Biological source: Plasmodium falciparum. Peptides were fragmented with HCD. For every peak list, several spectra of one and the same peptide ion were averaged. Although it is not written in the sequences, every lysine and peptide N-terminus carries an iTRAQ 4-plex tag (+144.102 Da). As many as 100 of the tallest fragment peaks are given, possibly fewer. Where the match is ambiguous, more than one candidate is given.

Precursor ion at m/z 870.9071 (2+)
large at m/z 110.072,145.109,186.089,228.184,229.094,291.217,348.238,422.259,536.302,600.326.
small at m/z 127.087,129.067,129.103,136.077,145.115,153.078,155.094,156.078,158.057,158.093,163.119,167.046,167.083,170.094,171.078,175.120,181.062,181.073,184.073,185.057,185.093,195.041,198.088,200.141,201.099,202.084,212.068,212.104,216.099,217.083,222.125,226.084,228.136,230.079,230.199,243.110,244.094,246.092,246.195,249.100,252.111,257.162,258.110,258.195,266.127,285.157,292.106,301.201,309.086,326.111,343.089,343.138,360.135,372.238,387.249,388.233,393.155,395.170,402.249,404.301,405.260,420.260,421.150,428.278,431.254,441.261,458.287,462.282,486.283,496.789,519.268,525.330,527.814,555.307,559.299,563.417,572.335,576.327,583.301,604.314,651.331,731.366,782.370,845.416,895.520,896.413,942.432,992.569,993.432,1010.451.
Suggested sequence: INNNMNNMDNMK, near certain
Chemical formula: C63[13C]6H117N21[15N]2O23S3; Calculated monoisotopic mass: 1739.7997 Da; Intensity explained: 38%; Backbone bonds with an ion: 11 of 11
Ions assigned: cleaved tag 145.109, a1 230.199, b1 258.195, y1 291.217, int(NNN) 343.138, int(NNM) 360.135, b2 372.238, y2 422.259, a3 458.287, b3 486.283, y3 536.302, a4 572.335, b4-NH3 583.301, b4 600.326, y4 651.331, b5 731.366, y5 782.370, b6 845.416, y6 896.413, b7-NH3 942.432, y7-NH3 993.432, y7 1010.451